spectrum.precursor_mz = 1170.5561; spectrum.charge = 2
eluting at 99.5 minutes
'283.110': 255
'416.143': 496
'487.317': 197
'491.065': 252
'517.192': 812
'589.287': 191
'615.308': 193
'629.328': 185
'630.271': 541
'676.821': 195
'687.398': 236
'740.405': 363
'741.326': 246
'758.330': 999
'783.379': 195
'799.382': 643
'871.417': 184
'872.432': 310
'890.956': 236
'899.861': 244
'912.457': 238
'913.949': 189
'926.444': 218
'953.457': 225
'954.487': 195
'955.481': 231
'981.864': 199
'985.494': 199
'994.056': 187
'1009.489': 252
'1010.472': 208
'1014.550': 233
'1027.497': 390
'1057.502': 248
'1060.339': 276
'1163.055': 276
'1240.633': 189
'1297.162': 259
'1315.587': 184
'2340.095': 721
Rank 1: DGTGQIQVNIQEWLQLTM[Oxidation]YS, very likely
Molecular formula: C102H158N26O35S | Calculated monoisotopic mass: 2339.1104 Da | Intensity explained: 40% | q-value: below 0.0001 | Protein match: Calpain small subunit 1 (CAPNS1, P13135) | Observed mass: 2339.098 Da | Residues the ladder does not order: D1-V8, N9-E12, M18-S20
Assignments:
| m/z | ion |
|---|---|
| 416.14 | y_3 |
| 517.19 | y_4 |
| 630.27 | y_5 |
| 758.33 | y_6 |
| 799.38 | b_8 |
| 871.42 | y_7 |
| 1009.49 | b_10-NH3 |
| 1057.50 | y_8 |
| 2340.10 | prec |

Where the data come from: The analysed material came from Bos taurus. Conditions of this sample: strain: Holstein (donor dams); material: pooled embryos; setting: developed in vivo; time: blastocyst. Proteolysis: trypsin. These spectra were measured on timsTOF Pro.